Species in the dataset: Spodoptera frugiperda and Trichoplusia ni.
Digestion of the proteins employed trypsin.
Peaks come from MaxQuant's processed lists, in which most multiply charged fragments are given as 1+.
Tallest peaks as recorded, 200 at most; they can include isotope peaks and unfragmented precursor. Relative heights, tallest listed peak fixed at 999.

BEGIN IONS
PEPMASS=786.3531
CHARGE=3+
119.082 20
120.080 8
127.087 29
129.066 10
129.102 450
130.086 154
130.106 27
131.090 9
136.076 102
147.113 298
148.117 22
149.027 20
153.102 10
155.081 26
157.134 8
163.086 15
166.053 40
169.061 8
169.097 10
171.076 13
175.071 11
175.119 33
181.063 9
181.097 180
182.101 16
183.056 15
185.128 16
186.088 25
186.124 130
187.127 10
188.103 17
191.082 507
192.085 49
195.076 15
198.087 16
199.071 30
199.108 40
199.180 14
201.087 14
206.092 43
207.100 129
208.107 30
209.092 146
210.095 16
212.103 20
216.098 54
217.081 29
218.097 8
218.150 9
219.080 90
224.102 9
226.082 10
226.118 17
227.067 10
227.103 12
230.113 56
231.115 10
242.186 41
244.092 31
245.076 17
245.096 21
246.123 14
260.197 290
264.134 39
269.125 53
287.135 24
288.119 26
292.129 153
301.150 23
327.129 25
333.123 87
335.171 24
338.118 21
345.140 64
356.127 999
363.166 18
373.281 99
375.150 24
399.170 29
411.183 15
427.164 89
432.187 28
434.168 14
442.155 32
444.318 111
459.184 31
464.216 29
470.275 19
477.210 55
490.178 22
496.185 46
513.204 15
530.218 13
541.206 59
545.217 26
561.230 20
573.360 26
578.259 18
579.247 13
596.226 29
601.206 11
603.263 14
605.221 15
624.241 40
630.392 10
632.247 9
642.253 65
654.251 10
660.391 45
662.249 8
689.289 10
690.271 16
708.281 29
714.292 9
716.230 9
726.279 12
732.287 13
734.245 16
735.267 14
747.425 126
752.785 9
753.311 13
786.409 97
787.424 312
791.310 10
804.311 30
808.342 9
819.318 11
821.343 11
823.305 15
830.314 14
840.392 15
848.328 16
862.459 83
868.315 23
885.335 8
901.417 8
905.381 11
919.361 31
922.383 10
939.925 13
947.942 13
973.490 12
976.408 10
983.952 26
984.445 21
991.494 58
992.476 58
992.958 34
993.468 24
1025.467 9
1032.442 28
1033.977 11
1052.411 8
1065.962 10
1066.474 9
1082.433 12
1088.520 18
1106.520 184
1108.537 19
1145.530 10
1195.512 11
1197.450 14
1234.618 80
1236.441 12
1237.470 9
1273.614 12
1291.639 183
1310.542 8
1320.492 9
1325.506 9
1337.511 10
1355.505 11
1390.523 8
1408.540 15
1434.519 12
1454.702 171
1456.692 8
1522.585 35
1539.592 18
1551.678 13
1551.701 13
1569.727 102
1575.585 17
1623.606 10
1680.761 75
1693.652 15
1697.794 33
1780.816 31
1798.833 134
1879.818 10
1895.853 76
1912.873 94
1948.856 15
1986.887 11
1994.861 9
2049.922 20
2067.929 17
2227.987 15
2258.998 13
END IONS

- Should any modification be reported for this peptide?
  The answer is yes: oxidation on M3.

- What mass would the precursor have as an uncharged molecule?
  From (m/z − 1.00728) × 3 we get 2356.037 Da.

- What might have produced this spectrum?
  EPM(ox)ANTQDYGKDEDSSEALLK 99%

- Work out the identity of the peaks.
  129.102 = y1-H2O | 130.086 = y1-NH3 | 130.106 = y1-H2O isotope | 131.090 = y1-NH3 isotope | 136.076 = imm Y | 147.113 = y1 | 148.117 = y1 isotope | 157.134 = int AL-CO | 175.071 = int SS | 185.128 = int AL | 186.088 = int AN | 186.124 = int GK | 187.127 = int GK isotope | 188.103 = int NT-CO | 198.087 = int NT-H2O | 199.071 = int SE-H2O | 199.108 = a2 | 201.087 = int EA | 209.092 = b2-H2O | 210.095 = b2-H2O isotope | 212.103 = int TQ-H2O | 216.098 = int NT | 217.081 = int SE | 219.080 = int M(ox)A | 227.067 = int DE-H2O | 227.103 = b2 | 230.113 = int TQ | 231.115 = int TQ isotope | 242.186 = y2-H2O | 244.092 = int QD | 245.076 = int DE | 245.096 = int PM(ox) | 260.197 = y2 | 269.125 = int ANT-H2O | 287.135 = int ANT | 288.119 = int SEA | 301.150 = int GKD | 327.129 = int TQD-H2O | 333.123 = int M(ox)AN | 345.140 = int TQD | 356.127 = b3-H2O | 373.281 = y3 | 375.150 = int SSEA | 427.164 = b4-H2O | 434.168 = int M(ox)ANT | 444.318 = y4 | 459.184 = int NTQD | 464.216 = int DYGK | 541.206 = b5-H2O | 573.360 = y5 | 642.253 = b6-H2O | 660.391 = y6 | 747.425 = y7 | 840.392 = y15-H2O^2 | 862.459 = y8 | 885.335 = b8-H2O | 947.942 = y17-H2O^2 | 973.490 = y9-H2O | 983.952 = y18-NH3^2 | 984.445 = y18-NH3^2 isotope | 991.494 = y9 | 1088.520 = y10-H2O | 1106.520 = y10 | 1234.618 = y11 | 1291.639 = y12 | 1454.702 = y13 | 1569.727 = y14 | 1680.761 = y15-NH3 | 1697.794 = y15 | 1780.816 = y16-H2O | 1798.833 = y16 | 1895.853 = y17-NH3 | 1912.873 = y17 | 2227.987 = y20

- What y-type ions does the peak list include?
  y1, y2, y3, y4, y5, y6, y7, y8, y9, y10, y11, y12, y13, y14, y15, y16, y17 and y20.